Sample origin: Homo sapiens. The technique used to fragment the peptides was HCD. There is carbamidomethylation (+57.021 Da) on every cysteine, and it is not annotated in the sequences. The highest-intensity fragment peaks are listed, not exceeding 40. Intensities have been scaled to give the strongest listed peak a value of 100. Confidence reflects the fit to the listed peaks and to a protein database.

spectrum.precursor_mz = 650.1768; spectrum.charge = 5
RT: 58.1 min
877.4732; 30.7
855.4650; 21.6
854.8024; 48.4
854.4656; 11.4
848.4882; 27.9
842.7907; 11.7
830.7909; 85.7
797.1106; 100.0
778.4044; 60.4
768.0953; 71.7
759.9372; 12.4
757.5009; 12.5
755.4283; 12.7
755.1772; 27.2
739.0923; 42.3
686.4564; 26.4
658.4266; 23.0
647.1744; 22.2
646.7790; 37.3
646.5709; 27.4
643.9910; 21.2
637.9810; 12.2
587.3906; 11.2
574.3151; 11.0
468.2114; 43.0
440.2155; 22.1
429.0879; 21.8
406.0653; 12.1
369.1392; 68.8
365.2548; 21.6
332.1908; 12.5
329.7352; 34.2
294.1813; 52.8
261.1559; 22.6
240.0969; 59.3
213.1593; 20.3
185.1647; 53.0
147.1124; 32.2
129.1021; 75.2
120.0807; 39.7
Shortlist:
1. VIKVFVATSSGSIAIRKKQQEVVGFLEANK: 0.90
Elemental formula: C147H248N40O42; Precursor neutral mass: 3245.848 Da
What each peak is: 147.1124 y1 | 261.1559 y2 | 332.1908 y3 | 574.3151 y5 | 778.4044 y7 | 877.4732 y8 | 739.0923 y20+++ | 768.0953 y21+++ | 797.1106 y22+++ | 830.7909 y23+++ | 854.4656 y24+++ | 213.1593 b2 | 587.3906 b5 | 686.4564 b6 | 757.5009 b7 | 129.1021 y1-H2O | 185.1647 a2 | 646.5709 prec-H2O^5 | 646.7790 prec-NH3^5 | 120.0807 imm. F